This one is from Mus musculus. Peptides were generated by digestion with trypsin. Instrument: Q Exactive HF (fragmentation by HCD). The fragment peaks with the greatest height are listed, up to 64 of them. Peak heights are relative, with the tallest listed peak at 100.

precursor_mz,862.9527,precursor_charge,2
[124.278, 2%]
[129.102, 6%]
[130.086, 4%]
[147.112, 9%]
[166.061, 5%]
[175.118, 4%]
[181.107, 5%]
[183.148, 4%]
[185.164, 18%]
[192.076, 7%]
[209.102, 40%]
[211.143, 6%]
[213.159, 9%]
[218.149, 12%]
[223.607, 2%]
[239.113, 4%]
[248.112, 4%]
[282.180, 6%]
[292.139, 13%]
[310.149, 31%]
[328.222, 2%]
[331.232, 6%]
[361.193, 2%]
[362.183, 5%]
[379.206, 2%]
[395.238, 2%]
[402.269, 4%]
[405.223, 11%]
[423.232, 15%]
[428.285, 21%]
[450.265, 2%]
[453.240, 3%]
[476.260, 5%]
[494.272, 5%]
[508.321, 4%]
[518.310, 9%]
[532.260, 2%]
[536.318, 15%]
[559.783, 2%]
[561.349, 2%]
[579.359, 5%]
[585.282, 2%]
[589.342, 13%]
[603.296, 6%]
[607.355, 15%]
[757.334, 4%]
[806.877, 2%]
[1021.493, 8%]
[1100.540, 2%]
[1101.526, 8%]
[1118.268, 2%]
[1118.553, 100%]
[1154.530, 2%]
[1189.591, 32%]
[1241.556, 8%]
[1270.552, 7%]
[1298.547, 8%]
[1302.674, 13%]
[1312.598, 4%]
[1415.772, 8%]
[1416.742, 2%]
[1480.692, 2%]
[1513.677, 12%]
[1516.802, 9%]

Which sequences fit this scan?
AHTLLAPPSASNATFAR [secure]

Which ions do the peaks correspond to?
y1	175.118
a2	181.107
b2	209.102
int HT	239.113
int LAP	282.180
b3-H2O	292.139
b3	310.149
int TLL	328.222
a4	395.238
b4-H2O	405.223
b4	423.232
y4-H2O	476.260
y4	494.272
a5	508.321
b5-H2O	518.310
b5	536.318
y11 2+	559.783
a6	579.359
b6-H2O	589.342
b6	607.355
y10	1021.493
y11-H2O	1100.540
y11-NH3	1101.526
y11	1118.553
y12	1189.591
y13	1302.674
y14	1415.772
y15	1516.802

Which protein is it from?
DNA polymerase delta subunit 2 (Pold2, O35654), residues 10 to 26.